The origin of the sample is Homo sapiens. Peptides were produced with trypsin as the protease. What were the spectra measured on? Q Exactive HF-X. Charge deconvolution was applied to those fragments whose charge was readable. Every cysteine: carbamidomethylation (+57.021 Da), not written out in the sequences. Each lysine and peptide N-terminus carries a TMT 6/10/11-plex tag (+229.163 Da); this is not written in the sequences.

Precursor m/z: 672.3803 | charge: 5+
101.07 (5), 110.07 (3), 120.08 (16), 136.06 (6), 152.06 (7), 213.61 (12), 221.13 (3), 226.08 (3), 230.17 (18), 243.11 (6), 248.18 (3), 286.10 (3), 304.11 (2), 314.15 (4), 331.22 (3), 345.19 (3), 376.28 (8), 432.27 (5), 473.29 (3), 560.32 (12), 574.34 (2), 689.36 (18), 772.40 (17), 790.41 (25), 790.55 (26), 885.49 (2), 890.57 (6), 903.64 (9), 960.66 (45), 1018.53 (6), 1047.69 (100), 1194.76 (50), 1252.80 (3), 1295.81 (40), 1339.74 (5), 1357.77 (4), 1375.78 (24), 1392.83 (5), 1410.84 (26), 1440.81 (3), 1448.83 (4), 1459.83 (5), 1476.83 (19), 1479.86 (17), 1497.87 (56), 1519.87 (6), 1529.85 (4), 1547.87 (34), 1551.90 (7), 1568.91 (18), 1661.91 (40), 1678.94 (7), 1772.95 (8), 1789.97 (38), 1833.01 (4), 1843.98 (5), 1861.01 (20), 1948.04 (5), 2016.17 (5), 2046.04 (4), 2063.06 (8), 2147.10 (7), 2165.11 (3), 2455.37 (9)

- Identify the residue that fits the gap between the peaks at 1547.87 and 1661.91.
  Taking the difference yields 114.04, in agreement with asparagine (N), residue mass 114.04.

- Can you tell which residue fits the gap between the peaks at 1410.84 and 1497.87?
  The observed gap, 87.03, agrees with the residue mass of serine (S), 87.03.

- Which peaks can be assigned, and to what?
    376.28 y1 +K
  790.55 y3 +GK
  903.64 y4 +I
  960.66 y5 +G
  1047.69 y6 +S
  1194.76 y7 +F
  1295.81 y8 +T
  1410.84 y9 +D
  1497.87 y10 +S
  1568.91 y11 +A
  2455.37 y17
  331.22 b1 +T
  432.27 b2 +T
  560.32 b3 +Q
  689.36 b4 +E
  790.41 b5 +T
  1018.53 b7 +ID
  1375.78 b8 +K
  1476.83 b9 +T
  1547.87 b10 +A
  1661.91 b11 +N
  1789.97 b12 +Q
  1861.01 b13 +A
  1948.04 b14 +S
  2063.06 b15 +D
  1392.83 y9-H2O
  1479.86 y10-H2O
  772.40 b5-H2O
  885.49 b6-H2O
  1357.77 b8-H2O
  1529.85 b10-H2O
  1772.95 b12-NH3
  1843.98 b13-NH3
  2046.04 b15-NH3
  2147.10 b16-NH3
  1448.83 a9
  1519.87 a10
  1833.01 a13
  243.11 int(NQ)
  286.10 int(SDT-H2O)
  304.11 int(SDT)
  314.15 int(ANQ)
  473.29 int(DK)
  574.34 int(DKT)
  101.07 imm Q
  120.08 imm F
  230.17 tag ion

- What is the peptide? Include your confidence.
  TTQETIDKTANQASDTFSGIGKK
Probability correct: 99%